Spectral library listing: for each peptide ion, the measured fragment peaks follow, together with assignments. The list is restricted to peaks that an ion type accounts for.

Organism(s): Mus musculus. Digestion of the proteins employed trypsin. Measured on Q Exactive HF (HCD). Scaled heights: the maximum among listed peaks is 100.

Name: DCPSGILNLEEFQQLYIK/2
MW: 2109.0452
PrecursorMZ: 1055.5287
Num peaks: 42
129.102 18 y1-H2O
130.086 21 y1-NH3
136.075 15 imm(Y)
147.113 55 y1
167.081 16 PS-H2O internal
185.092 31 PS internal
224.103 31 PSG-H2O internal
228.134 17 LN internal
242.113 40 PSG internal
260.197 49 y2
288.100 14 a3
316.097 12 b3
355.197 71 PSGI internal
404.193 10 FQQ internal
423.260 70 y3
442.138 61 b5-H2O
460.149 89 b5
468.282 38 PSGIL internal
536.343 42 y4
545.237 43 a6
555.221 31 b6-H2O
573.233 86 b6
582.327 17 PSGILN internal
658.325 11 a7
664.405 32 y5
668.307 14 b7-H2O
686.315 30 b7
783.332 19 b8-NH3
792.463 28 y6
800.361 13 b8
896.419 12 b9-NH3
913.444 21 b9
939.535 48 y7
946.516 25 y16 2+
1068.572 63 y8
1179.593 11 y9-H2O
1197.616 100 y9
1310.699 54 y10
1407.712 12 y11-NH3
1424.740 87 y11
1520.800 11 y12-NH3
1537.824 97 y12
Posterior probability: 99%

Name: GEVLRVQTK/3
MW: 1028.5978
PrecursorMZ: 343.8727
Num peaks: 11
102.055 17 imm(E)
129.102 83 y1-H2O
130.086 68 y1-NH3
147.113 75 y1
159.076 64 a2
187.072 35 b2
248.162 16 y2
372.740 47 y6 2+
422.274 100 y7 2+
631.389 43 y5
744.470 15 y6
Posterior probability: 99%

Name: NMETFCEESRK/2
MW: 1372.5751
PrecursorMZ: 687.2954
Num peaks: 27
102.055 13 imm(E)
104.053 9 imm(M)
120.081 9 imm(F)
129.102 21 y1-H2O
130.086 13 y1-NH3
147.113 31 y1
213.087 9 ET-H2O internal
218.096 94 a2
229.065 19 b2-NH3
231.099 8 ET internal
246.090 81 b2
358.108 12 b3-NH3
362.140 8 MET internal
375.133 43 b3
390.245 14 y3
449.710 11 y7 2+
519.289 13 y4
555.749 12 y9-H2O 2+
564.752 10 y9 2+
623.244 10 b5
630.276 8 y10 2+
648.331 12 y5
751.341 48 y6
898.409 64 y7
999.458 100 y8
1110.494 16 y9-H2O
1128.496 95 y9
Posterior probability: 99%

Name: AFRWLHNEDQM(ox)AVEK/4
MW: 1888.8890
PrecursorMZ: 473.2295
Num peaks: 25
101.071 17 imm(Q)
102.055 38 imm(E)
110.072 51 imm(H)
120.081 85 imm(F)
129.102 100 y1-H2O
130.087 58 y1-NH3
143.118 25 AV-CO internal
147.113 91 y1
171.113 17 AV internal
244.093 13 NE internal
258.144 55 y2-H2O
276.155 39 y2
375.223 41 y3
406.222 22 b6 2+
446.262 44 y4
463.245 23 b7 2+
527.769 25 b8 2+
576.274 13 y5-NH3
576.768 16 b9-NH3 2+
585.278 81 b9 2+
640.309 12 b10-H2O 2+
640.794 15 b10-NH3 2+
649.308 39 b10 2+
674.378 29 b5
811.435 21 b6
Posterior probability: 99%

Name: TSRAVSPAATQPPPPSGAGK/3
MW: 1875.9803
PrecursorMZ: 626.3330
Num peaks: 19
101.072 15 imm(Q)
129.102 17 y1-H2O
147.113 14 y1
230.112 9 TQ internal
350.193 8 b7 2+
355.696 15 y8 2+
385.712 18 b8 2+
404.222 48 y9 2+
421.231 15 b9 2+
471.759 14 b10 2+
602.326 15 b6
613.330 33 y7
710.383 55 y8
731.379 8 y16 2+
770.419 19 b8
807.435 100 y9
841.452 37 b9
942.492 12 b10
1070.553 23 b11
Posterior probability: 99%